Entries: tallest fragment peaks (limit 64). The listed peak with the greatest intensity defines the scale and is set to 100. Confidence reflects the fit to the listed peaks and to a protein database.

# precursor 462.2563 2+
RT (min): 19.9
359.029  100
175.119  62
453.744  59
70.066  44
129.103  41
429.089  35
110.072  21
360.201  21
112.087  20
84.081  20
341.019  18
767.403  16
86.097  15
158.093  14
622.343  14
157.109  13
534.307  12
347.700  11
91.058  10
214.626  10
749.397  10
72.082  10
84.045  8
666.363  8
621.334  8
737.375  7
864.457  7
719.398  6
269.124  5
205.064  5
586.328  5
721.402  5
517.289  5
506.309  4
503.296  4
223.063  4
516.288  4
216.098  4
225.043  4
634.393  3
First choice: RTYLSQR
Probability correct: 0.99
Mods: none
Molecular formula: C39H66N14O12
Calculated mass: 922.4985 Da
Intensity explained: 39%
Backbone bonds with an ion: 6 of 6
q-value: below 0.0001
From protein: E3 ubiquitin-protein ligase Hakai (Cbll1, Q9JIY2)
Protein positions: 174-180
Peaks accounted for: {"immonium Q-NH3": 84.045, "immonium L/I": 86.097, "immonium R-NH3": 112.087, "y1-H2O": 157.109, "y1-NH3": 158.093, "y1": 175.119, "p-NH3++": 453.744, "y4": 503.296, "a4": 506.309, "b4-H2O": 516.288, "b4": 534.307, "b5": 621.334, "y5": 666.363, "a6": 721.402, "b6": 749.397, "y6": 767.403}

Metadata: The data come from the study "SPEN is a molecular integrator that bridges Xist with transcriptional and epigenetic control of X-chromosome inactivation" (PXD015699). Sampled organism(s): Mus musculus. The sample: material: nuclear extract; extract: GFP-trap immunoprecipitate. Proteins were subjected to digestion with trypsin. Precursors were fragmented using HCD; instrument: Q Exactive HF-X.